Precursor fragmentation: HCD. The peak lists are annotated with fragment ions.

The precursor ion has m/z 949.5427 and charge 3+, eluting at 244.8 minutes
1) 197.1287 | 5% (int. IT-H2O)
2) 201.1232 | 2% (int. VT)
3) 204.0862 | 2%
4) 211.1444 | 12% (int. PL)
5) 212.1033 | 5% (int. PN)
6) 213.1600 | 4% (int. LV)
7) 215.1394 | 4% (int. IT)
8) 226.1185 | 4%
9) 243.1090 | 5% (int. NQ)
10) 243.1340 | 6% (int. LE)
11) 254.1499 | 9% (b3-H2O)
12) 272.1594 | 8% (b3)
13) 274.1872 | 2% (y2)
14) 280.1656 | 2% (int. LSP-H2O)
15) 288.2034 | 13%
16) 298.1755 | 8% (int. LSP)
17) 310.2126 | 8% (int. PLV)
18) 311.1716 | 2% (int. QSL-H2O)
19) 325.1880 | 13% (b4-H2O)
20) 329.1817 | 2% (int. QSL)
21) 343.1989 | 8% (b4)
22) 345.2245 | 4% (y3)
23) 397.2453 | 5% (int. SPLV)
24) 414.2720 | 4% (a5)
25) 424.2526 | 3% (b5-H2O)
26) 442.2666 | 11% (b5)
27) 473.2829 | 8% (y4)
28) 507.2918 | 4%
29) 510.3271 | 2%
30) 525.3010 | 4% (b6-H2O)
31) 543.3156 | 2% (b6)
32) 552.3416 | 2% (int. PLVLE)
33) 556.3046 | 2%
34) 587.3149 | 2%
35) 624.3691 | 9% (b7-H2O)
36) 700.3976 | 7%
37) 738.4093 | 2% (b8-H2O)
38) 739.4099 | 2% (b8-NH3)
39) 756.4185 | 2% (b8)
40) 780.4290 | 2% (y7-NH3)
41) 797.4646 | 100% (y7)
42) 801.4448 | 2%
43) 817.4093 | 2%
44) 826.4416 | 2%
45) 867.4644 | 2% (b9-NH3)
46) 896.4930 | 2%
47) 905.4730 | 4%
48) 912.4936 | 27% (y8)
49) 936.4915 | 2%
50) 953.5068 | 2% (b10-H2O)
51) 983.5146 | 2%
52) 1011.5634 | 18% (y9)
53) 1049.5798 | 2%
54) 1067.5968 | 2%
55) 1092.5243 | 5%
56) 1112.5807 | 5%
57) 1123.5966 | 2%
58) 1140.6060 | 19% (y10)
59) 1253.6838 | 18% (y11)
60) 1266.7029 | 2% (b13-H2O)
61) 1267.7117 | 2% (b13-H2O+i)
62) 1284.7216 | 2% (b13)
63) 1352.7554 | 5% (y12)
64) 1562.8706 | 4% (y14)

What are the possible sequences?
GITAVTVNQSLLSPLVLEVDPNIQAVR 99%

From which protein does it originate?
Keratin, type II cytoskeletal 8 (KRT8, P05787), residues 62 to 88.

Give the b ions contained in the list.
b3, b4, b5, b6, b8 and b13.

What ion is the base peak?
m/z 797.4646 represents y7, namely the last 7 residues (PNIQAVR), charge 1+.